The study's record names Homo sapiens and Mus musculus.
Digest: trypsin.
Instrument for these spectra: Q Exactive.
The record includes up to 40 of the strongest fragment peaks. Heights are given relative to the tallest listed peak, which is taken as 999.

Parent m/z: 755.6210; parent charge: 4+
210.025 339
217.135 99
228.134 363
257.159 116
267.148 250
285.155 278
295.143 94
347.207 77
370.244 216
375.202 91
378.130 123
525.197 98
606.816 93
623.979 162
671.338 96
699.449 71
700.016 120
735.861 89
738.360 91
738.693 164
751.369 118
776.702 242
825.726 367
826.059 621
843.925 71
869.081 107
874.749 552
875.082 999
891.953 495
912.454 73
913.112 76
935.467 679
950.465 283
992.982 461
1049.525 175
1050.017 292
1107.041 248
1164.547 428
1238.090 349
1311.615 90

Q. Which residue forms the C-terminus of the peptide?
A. Arginine, symbol R.

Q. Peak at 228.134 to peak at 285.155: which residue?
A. It works out to 57.021, which fits glycine (G) (residue mass 57.021).

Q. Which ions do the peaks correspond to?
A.
* 606.816 = y10(2+)
* 671.338 = y11(2+) +E
* 735.861 = y12(2+) +E
* 891.953 = y15(2+) +PSK
* 935.467 = y16(2+) +S
* 623.979 = y16(3+)
* 992.982 = y17(2+) +D
* 1049.525 = y18(2+) +L
* 700.016 = y18(3+)
* 1107.041 = y19(2+) +D
* 738.360 = y19(3+)
* 1164.547 = y20(2+) +D
* 776.702 = y20(3+)
* 1238.090 = y21(2+) +F
* 825.726 = y21(3+)
* 1311.615 = y22(2+) +F
* 874.749 = y22(3+)
* 950.465 = y25(3+) +GGI
* 228.134 = b3 +GIG
* 285.155 = b4 +G
* 267.148 = b4-H2O
* 257.159 = a4
* 751.369 = p-NH3(4+)
* 295.143 = internal FF
* 375.202 = internal FVQ
* 378.130 = internal FDD
* 525.197 = internal FFDD
* 738.693 = y19(3+) iso1
* 826.059 = y21(3+) iso1
* 875.082 = y22(3+) iso1
* 1050.017 = y18(2+) iso1

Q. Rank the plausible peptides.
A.
  GIGGIFFDDLDSPSKEEVFRFVQSCAR | 99%

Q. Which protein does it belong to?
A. Oxygen-dependent coproporphyrinogen-III oxidase, mitochondrial (CPOX, P36551, Homo sapiens), residues 333 to 359.

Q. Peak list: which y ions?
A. y10, y11, y12, y15, y16, y17, y18, y19, y20, y21, y22 and y25.

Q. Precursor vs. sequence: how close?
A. Computed m/z 755.6209, giving +0.1 ppm error.

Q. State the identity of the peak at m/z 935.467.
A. m/z 935.467 is due to y16(2+), that is, the last 16 residues (SPSKEEVFRFVQSCAR), charge 2+.